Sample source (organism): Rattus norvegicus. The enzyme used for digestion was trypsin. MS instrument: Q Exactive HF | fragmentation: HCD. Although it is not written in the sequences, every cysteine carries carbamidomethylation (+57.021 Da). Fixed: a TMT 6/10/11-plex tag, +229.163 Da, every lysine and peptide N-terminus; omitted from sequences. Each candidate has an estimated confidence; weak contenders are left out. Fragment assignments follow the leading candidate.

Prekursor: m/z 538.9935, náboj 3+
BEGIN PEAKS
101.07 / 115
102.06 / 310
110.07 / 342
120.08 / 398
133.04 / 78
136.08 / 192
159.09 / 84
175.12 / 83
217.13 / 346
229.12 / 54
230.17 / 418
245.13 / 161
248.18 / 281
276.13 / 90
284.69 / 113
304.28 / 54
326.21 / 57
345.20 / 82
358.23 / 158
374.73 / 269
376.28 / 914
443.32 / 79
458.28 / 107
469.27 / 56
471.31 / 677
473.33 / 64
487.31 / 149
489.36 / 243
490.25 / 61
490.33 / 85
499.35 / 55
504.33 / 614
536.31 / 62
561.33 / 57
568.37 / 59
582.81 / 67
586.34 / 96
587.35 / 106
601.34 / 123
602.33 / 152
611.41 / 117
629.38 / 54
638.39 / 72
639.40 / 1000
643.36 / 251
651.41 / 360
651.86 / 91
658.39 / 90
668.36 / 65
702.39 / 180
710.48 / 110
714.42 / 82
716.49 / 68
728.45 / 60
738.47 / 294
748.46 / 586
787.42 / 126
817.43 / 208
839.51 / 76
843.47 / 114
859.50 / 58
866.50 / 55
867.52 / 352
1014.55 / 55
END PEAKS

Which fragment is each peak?
y1 +K at 376.28; y2 +Q at 504.33; y3 +F at 651.41; y3^2 at 326.21; y4 +P at 748.46; y4^2 at 374.73; b2 +GA at 358.23; b3 +L at 471.31; b4 +P at 568.37; b5 +A at 639.40; b6 +V at 738.47; b7 +E at 867.52; y2-17 at 487.31; y5-18 at 859.50; a3 at 443.32; a5 at 611.41; a6 at 710.48; PF-28 internal at 217.13; VE internal at 229.12; PF internal at 245.13; FQ internal at 276.13; immonium Q at 101.07; immonium E at 102.06; immonium F at 120.08; cleaved tag at 230.17

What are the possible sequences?
GALPAVEPFQK
How sure: almost certain, 99%
Other candidates: nothing close

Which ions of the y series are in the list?
y1, y2, y3 and y4.

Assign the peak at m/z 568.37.
m/z 568.37 corresponds to b4, i.e. the first 4 residues (GALP), charge 1+.